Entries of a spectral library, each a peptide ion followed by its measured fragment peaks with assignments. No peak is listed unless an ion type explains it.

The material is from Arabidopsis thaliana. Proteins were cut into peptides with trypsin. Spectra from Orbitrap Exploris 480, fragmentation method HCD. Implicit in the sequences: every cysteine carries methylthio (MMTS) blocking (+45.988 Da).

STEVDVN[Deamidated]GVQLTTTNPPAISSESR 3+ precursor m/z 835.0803
161.092 0.053 "a2"
171.077 0.155 "b2-H2O"
175.119 0.022 "y1"
183.113 0.025 "int. IS-H2O"
185.092 0.030 "int. TT-H2O"
189.087 0.093 "b2"
201.124 0.035 "int. IS"
203.103 0.028 "int. TT"
215.103 0.026 "int. VD"
216.098 0.026 "int. TN"
229.119 0.030 "int. EV"
231.098 0.023 "int. TE"
242.151 0.022 "int. QL"
262.152 0.082 "y2"
272.125 0.048 "int. VN[Deamidated]G"
300.120 0.278 "b3-H2O"
318.130 0.189 "b3"
326.135 0.034 "int. EVD-H2O"
344.146 0.051 "int. EVD"
389.204 0.035 "a4"
399.189 0.028 "b4-H2O"
400.184 0.060 "int. N[Deamidated]GVQ"
417.200 0.068 "b4"
423.721 0.093 "y8(2+)"
472.247 0.511 "y9(2+)"
478.226 0.037 "y4"
514.216 0.064 "b5-H2O"
532.226 0.120 "b5"
565.259 0.139 "y5"
613.283 0.024 "b6-H2O"
631.294 0.049 "b6"
678.344 0.064 "y6"
749.381 0.070 "y7"
803.346 0.030 "b8"
828.417 0.032 "y8-H2O"
846.433 0.384 "y8"
902.410 0.039 "b9"
925.477 0.037 "y9-H2O"
926.464 0.040 "y9-NH3"
943.486 1.000 "y9"
1030.475 0.047 "b10"
1057.530 0.181 "y10"
1143.558 0.029 "b11"
1158.578 0.102 "y11"
1259.627 0.084 "y12"
1343.651 0.028 "y13-NH3"
1360.672 0.087 "y13"
1473.752 0.026 "y14"
Assignment confidence: 95%

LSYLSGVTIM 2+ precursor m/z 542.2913
136.076 0.468 "imm. Y"
150.059 1.000 "y1"
173.129 0.338 "a2"
183.113 0.052 "b2-H2O"
187.145 0.324 "int. TI-CO"
201.124 0.268 "b2"
215.140 0.205 "int. TI"
240.135 0.085 "int. LSG-H2O"
244.130 0.038 "int. SGV"
249.161 0.047 "int. YL-CO"
251.103 0.071 "int. SY"
258.146 0.109 "int. LSG"
263.143 0.202 "y2"
277.156 0.038 "int. YL"
345.178 0.070 "int. SGVT"
346.177 0.298 "b3-H2O"
357.215 0.034 "int. LSGV"
364.188 0.254 "b3"
371.230 0.044 "int. GVTI"
449.277 0.071 "a4"
451.221 0.040 "int. SYLS"
477.273 0.060 "b4"
564.303 0.042 "b5"
589.300 0.103 "y6-H2O"
593.331 0.045 "a6"
603.315 0.120 "b6-H2O"
607.311 0.047 "y6"
621.326 0.112 "b6"
692.401 0.033 "a7"
702.383 0.040 "b7-H2O"
720.396 0.052 "b7"
803.432 0.087 "b8-H2O"
821.446 0.034 "b8"
Assignment confidence: 99%